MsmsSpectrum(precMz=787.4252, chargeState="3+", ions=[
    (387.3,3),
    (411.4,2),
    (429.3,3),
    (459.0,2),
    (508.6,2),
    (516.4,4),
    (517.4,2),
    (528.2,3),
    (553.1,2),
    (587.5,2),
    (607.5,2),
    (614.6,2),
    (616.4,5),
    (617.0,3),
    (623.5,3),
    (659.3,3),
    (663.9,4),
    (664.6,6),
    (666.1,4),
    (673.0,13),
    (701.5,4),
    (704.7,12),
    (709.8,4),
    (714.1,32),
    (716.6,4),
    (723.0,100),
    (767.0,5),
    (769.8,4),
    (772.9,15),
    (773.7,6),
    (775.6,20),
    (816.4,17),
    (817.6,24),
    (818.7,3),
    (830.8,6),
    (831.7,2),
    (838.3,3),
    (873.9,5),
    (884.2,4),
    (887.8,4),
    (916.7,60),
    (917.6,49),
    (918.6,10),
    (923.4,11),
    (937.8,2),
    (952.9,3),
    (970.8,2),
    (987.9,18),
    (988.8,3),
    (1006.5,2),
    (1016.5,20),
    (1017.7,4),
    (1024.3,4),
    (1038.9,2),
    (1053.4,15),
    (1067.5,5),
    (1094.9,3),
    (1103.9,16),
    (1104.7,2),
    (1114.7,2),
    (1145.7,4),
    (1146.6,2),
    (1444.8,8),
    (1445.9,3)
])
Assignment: VIHLIGAIVPTTEVTDNAEMTK[Label:13C(6)15N(2)] [very high]
Formula: C97[13C]6H174N24[15N]2O34S
Theoretical neutral mass: 2359.2548 Da
Precursor error: -0.5 ppm
Intensity explained: 43%
Backbone bonds with an ion: 13 of 21
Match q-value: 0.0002
Taxon: Staphylococcus aureus
Order not shown by the fragments: V1-A7, P10-T11, V14-T15
Peaks accounted for:
387.3 y_3
516.4 y_4
587.5 y_5
701.5 y_6
816.4 y_7
1016.5 y_9
1145.7 y_10
1444.8 y_13
704.7 b_7
817.6 b_8
916.7 b_9
1114.7 b_11
673.0 b_13++
887.8 b_17++
923.4 b_18++
987.9 b_19++
1053.4 b_20++
1103.9 b_21++
517.4 y_4 13C
818.7 b_8 13C
1017.7 y_9 13C
1146.6 y_10 13C
1445.9 y_13 13C

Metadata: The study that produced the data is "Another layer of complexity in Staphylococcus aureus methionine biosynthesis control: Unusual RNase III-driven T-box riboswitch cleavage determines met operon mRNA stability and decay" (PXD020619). The sample was prepared from Staphylococcus aureus subsp. aureus str. Newman. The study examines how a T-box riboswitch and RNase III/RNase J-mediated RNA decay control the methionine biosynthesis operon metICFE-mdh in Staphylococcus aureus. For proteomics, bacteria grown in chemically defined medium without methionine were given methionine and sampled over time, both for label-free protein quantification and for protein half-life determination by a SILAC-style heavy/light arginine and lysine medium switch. Conditions of this sample: strain: Newman; material: cells; medium: chemically defined medium without methionine; treatment: methionine addition after methionine deprivation; dose: 10 mM methionine. Protein digestion was performed with trypsin. The fragment scans are low resolution (about ±0.5 m/z).